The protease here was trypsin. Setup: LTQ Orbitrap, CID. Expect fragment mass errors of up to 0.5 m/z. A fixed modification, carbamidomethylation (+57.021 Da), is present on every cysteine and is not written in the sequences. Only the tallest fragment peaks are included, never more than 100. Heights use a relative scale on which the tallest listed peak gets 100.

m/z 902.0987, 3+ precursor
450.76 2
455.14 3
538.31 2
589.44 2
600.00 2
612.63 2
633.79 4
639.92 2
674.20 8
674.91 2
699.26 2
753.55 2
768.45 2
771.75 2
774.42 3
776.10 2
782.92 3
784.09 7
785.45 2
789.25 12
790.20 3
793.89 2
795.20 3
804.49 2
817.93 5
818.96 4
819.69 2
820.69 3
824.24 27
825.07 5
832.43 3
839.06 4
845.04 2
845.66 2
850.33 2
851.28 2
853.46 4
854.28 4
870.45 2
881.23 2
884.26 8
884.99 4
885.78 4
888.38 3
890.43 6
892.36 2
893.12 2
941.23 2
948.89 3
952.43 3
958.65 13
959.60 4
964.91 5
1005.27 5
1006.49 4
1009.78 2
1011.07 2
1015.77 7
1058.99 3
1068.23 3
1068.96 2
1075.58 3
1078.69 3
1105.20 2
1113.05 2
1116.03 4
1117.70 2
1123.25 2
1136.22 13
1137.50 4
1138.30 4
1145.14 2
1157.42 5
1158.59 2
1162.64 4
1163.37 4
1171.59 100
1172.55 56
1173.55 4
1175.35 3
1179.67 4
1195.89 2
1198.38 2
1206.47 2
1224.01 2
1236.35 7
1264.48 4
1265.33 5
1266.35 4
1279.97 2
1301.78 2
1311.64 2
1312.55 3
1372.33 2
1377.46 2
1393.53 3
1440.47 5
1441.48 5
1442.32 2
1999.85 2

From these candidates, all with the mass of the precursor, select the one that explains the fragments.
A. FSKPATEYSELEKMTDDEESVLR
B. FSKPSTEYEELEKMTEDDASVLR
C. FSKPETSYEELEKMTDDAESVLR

Select C (FSKPETSYEELEKMTDDAESVLR). The counts of b and y ions that match are 7 for A, 16 for B and 22 for C.

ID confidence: high, 99%
Matched peaks:
  674.20 y6
  789.25 y7
  790.20 y7 13C
  824.24 y21+++
  958.65 b16++
  1005.27 y9
  1015.77 b17++
  1116.03 b19++
  1136.22 y10
  1171.59 y20++
  1198.38 b10
  1264.48 y11
  1265.33 b22++
  1393.53 y12
  1440.47 b12
  1441.48 b12 13C